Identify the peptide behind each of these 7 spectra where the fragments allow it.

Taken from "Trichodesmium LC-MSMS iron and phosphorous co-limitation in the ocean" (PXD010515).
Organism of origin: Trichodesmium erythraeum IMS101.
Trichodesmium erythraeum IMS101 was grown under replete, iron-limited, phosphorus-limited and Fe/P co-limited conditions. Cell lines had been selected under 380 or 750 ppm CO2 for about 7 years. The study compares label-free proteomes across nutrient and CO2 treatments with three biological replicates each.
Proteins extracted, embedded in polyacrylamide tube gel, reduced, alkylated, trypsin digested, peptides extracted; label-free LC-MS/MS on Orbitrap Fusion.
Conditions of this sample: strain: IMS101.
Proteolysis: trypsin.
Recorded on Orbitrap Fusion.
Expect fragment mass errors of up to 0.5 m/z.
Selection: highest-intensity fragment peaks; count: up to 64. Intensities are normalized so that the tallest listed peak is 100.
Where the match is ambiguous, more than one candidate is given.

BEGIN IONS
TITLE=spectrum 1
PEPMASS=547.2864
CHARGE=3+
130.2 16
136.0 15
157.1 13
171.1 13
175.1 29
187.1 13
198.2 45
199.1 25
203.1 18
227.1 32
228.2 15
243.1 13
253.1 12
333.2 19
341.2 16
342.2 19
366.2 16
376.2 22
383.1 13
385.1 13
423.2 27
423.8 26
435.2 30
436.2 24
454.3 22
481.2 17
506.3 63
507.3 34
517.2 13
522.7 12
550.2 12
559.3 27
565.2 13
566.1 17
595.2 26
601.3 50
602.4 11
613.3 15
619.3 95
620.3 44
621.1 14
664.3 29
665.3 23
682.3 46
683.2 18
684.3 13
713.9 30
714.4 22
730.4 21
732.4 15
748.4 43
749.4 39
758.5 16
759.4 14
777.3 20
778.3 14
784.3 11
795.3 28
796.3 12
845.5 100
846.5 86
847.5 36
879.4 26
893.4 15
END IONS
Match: VEHDNSLPEIAFIR
Est. probability: 0.99
Modifications: none
Formula: C73H114N20O23
Mass error: +0.5 ppm
Species: Trichodesmium erythraeum
What each peak is: {"157.1": "y_1-18", "175.1": "y_1", "366.2": "b_3", "423.2": "y_7^2+", "435.2": "y_3", "481.2": "b_4", "506.3": "y_4", "595.2": "b_5", "601.3": "y_5-18", "602.4": "y_5-18 isotope", "619.3": "y_5", "620.3": "y_5 isotope", "664.3": "b_6-18", "682.3": "b_6", "683.2": "b_6 isotope", "730.4": "y_6-18", "748.4": "y_6", "777.3": "b_7-18", "795.3": "b_7", "796.3": "b_7 isotope", "845.5": "y_7"}

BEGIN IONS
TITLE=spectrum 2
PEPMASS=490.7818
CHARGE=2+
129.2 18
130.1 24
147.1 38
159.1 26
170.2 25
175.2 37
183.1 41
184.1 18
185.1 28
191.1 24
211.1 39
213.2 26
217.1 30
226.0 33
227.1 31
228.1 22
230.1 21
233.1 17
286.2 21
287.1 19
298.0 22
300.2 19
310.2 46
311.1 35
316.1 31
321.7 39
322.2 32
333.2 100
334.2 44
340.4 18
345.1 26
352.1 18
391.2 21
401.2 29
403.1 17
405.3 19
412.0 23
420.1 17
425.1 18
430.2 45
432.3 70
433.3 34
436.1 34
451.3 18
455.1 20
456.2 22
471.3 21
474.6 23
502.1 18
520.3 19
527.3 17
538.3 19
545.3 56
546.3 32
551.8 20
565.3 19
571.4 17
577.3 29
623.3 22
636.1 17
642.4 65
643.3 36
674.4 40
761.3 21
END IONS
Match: [-17.0265]-QNLPLVWK
Est. probability: 0.99
Modifications: cyclisation to pyroglutamate on the N-terminus
Formula: C48H73N11O11
Mass error: -0.1 ppm
Species: Trichodesmium erythraeum
What each peak is: {"147.1": "y_1", "159.1": "W immonium", "226.0": "b_2", "321.7": "y_5^2+", "333.2": "y_2", "432.3": "y_3", "436.1": "b_4", "545.3": "y_4", "642.4": "y_5", "643.3": "y_5 isotope"}

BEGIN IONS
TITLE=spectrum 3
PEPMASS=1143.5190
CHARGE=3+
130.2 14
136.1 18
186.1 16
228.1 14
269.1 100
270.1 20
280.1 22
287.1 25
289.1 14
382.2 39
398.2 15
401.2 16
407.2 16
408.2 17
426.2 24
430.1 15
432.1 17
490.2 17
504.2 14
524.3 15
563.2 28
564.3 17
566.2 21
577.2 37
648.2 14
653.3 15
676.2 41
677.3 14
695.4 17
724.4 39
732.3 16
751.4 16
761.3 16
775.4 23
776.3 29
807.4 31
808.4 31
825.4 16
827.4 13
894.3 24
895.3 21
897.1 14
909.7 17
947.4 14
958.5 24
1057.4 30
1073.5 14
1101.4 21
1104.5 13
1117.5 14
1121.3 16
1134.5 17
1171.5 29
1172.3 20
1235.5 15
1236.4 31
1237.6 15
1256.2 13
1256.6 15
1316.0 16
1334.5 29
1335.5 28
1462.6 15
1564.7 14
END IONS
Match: NATLPVTQPGDC[+57.0215]FVVMATGAYNYSM[+15.9949]ASNYNR
Est. probability: 0.90
Modifications: carbamidomethylation on C12 and oxidation on M25
Formula: C147H222N40O49S3
Mass error: +2.3 ppm
Species: Trichodesmium erythraeum
What each peak is: {"136.1": "Y immonium", "186.1": "b_2", "269.1": "b_3-18", "287.1": "b_3", "289.1": "y_2", "382.2": "b_4-18", "566.2": "y_4", "653.3": "y_5", "724.4": "y_6", "807.4": "b_8-18", "825.4": "b_8", "958.5": "y_8", "1104.5": "y_9-17", "1121.3": "y_9", "1235.5": "y_10", "1236.4": "b_23^2+"}

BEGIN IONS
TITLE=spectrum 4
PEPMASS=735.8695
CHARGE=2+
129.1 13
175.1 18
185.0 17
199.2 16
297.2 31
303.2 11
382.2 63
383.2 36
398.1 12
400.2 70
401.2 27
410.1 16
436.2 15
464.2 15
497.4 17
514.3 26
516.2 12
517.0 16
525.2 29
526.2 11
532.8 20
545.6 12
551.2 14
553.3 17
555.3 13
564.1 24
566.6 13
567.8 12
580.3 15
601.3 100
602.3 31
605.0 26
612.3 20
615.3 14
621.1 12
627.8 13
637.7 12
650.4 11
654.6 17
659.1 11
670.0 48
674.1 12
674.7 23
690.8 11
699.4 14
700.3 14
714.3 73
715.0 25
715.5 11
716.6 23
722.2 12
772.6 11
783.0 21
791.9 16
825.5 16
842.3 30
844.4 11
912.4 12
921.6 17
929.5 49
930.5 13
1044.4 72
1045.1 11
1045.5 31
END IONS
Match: QGAGIDSQISNPGAR
Est. probability: 0.99
Modifications: none
Formula: C59H99N21O23
Mass error: +1.5 ppm
What each peak is: {"175.1": "y_1", "303.2": "y_3", "382.2": "y_4-18", "400.2": "y_4", "410.1": "b_5-17", "514.3": "y_5 or a_6", "525.2": "b_6-17", "526.2": "b_6-17 isotope", "601.3": "y_6", "602.3": "y_6 isotope", "612.3": "b_7-17", "714.3": "y_7", "842.3": "y_8", "929.5": "y_9", "930.5": "y_9 isotope", "1044.4": "y_10"}

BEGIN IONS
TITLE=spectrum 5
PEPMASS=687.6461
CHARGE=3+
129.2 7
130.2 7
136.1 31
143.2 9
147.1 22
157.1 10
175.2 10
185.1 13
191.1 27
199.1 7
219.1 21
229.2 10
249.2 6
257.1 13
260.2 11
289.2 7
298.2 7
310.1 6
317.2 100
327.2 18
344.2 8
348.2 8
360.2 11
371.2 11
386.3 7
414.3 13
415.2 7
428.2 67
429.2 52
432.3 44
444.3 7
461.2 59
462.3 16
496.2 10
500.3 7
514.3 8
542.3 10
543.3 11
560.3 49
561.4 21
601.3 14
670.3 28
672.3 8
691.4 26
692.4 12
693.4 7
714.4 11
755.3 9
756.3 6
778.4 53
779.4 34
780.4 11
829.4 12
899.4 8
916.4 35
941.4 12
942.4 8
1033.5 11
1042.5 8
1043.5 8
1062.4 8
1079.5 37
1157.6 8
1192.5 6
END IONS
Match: AFEPTQSEETYSMVTANR
Est. probability: 0.99
Modifications: none
Formula: C87H133N23O33S
Mass error: +0.4 ppm
Species: Trichodesmium erythraeum
What each peak is: {"136.1": "Y immonium", "157.1": "y_1-18", "175.2": "y_1", "191.1": "a_2", "219.1": "b_2", "289.2": "y_2", "348.2": "b_3", "360.2": "y_3", "444.3": "y_4-17", "461.2": "y_4", "462.3": "y_4 isotope", "542.3": "y_5-18", "543.3": "y_5-17", "560.3": "y_5", "561.4": "y_5 isotope", "691.4": "y_6", "692.4": "y_6 isotope", "778.4": "y_7", "779.4": "y_7 isotope", "941.4": "y_8", "942.4": "y_8 isotope", "1042.5": "y_9"}

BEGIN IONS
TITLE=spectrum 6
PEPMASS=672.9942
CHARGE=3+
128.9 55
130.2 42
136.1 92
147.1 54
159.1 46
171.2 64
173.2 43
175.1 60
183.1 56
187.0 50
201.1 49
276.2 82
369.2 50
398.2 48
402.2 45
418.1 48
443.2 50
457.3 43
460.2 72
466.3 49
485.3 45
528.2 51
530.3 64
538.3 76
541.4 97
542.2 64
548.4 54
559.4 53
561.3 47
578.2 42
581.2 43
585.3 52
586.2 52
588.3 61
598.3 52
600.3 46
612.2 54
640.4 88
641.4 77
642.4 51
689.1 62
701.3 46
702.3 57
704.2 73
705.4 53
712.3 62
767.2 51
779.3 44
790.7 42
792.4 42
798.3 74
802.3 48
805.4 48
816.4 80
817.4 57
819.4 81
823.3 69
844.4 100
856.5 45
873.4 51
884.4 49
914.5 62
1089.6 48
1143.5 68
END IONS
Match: unidentified

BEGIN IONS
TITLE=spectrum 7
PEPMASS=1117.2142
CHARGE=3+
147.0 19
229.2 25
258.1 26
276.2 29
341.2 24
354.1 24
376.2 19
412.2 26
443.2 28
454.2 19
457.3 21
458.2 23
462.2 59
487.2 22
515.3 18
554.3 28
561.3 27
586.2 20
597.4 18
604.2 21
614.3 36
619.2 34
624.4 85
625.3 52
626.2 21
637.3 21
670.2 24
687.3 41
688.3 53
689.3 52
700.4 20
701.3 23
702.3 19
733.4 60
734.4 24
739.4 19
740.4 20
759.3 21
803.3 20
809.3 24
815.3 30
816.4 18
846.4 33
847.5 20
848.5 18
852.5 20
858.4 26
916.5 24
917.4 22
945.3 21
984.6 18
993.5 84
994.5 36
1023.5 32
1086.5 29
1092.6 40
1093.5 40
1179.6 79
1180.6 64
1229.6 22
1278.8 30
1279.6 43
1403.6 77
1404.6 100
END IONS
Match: NSPSETAQESIQELEAAGTQVSVFLGDVSVEK
Est. probability: 0.90
Modifications: none
Formula: C142H229N37O56
Mass error: -0.0 ppm
Species: Trichodesmium erythraeum
What each peak is: {"147.0": "y_1", "258.1": "y_2-18 or b_5^2+", "276.2": "y_2", "462.2": "y_4", "487.2": "a_5", "515.3": "b_5", "561.3": "y_5", "670.2": "b_7-17", "687.3": "b_7", "701.3": "b_13^2+", "733.4": "y_7", "734.4": "y_7 isotope", "815.3": "b_8", "816.4": "b_8 isotope", "846.4": "y_8", "847.5": "y_8 isotope", "993.5": "y_9", "994.5": "y_9 isotope", "1086.5": "b_21^2+", "1092.6": "y_10", "1179.6": "y_11", "1180.6": "y_11 isotope", "1278.8": "y_12"}